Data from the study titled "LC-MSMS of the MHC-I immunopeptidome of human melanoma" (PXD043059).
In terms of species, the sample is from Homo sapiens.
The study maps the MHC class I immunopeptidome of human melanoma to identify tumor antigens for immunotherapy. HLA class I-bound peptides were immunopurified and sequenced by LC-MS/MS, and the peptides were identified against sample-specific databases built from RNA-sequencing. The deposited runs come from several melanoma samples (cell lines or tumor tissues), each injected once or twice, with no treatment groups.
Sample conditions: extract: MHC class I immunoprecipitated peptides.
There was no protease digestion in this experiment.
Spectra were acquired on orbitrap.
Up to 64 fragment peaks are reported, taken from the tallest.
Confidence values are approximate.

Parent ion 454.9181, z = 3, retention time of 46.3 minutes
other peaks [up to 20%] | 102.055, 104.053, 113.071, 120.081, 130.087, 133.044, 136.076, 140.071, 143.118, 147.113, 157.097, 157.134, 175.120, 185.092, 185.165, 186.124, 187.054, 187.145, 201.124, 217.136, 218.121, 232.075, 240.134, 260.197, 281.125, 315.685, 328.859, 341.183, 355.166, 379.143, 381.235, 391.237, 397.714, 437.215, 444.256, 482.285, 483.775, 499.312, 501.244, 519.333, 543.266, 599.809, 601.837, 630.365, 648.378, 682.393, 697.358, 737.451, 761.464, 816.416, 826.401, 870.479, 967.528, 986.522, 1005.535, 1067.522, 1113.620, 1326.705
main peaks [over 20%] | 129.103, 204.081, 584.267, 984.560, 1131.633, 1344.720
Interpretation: ETKNELEKMLK
P(correct): 0.90
Matched intensity: 27%; Cleavages seen: 6 of 10; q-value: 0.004; Protein: Dynamin-like GTPase OPA1, mitochondrial (OPA1, O60313); Residues the ladder does not order: E1-E5
Peak annotations: 102.055 is a1, 104.053 is imm(M), 129.103 is y1-H2O, 130.087 is y1-NH3, 147.113 is y1, 260.197 is y2, 315.685 is y5-H2O²⁺, 341.183 is b3-H2O, 381.235 is y6²⁺, 391.237 is y3, 519.333 is y4, 543.266 is b9-H2O²⁺, 584.267 is b5-H2O, 599.809 is b10-H2O²⁺, 630.365 is y5-H2O, 648.378 is y5, 697.358 is b6-H2O, 761.464 is y6, 826.401 is b7-H2O, 986.522 is y8-H2O